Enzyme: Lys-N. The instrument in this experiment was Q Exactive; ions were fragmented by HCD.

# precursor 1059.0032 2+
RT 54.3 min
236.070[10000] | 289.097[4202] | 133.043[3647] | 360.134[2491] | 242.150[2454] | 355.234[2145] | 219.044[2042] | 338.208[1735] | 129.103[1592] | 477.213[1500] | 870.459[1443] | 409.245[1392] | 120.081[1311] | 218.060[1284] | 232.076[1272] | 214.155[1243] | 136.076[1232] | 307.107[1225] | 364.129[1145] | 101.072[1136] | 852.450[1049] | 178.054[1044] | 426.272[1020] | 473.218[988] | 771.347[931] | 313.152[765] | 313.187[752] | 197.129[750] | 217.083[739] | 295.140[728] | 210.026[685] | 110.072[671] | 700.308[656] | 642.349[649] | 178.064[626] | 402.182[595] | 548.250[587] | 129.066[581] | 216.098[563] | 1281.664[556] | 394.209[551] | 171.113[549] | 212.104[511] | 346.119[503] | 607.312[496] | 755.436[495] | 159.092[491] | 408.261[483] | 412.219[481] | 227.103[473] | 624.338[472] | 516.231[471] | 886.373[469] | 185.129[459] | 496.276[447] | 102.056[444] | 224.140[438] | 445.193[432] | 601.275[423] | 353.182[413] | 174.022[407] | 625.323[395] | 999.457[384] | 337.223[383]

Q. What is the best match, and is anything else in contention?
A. QLLASELDPNTVC(+57.02)QALGAC(+57.02)G - 0.99

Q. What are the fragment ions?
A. 236.070 is y_2; 307.107 is y_3; 364.129 is y_4; 477.213 is y_5; 548.250 is y_6; 242.150 is b_2; 355.234 is b_3; 426.272 is b_4; 642.349 is b_6; 755.436 is b_7; 870.459 is b_8; 1281.664 is b_12; 218.060 is y_2-H2O; 289.097 is y_3-H2O; 346.119 is y_4-H2O; 224.140 is b_2-H2O; 337.223 is b_3-H2O; 338.208 is b_3-NH3; 408.261 is b_4-H2O; 409.245 is b_4-NH3; 496.276 is b_5-NH3; 624.338 is b_6-H2O; 625.323 is b_6-NH3; 852.450 is b_8-H2O; 101.072 is a_1; 214.155 is a_2; 129.066 is GA internal; 171.113 is LG internal; 185.129 is LA internal; 212.104 is PN internal; 216.098 is NT internal; 217.083 is SE internal; 232.076 is AC(+57.02) internal; 295.140 is PNT-H2O internal; 313.152 is PNT internal; 313.187 is QAL internal; 360.134 is C(+57.02)QA internal; 402.182 is LGAC(+57.02) internal; 412.219 is PNTV internal; 445.193 is SELD internal; 473.218 is C(+57.02)QAL internal; 700.308 is PNTVC(+57.02)Q internal; 102.056 is immonium E; 133.043 is immonium C(cam)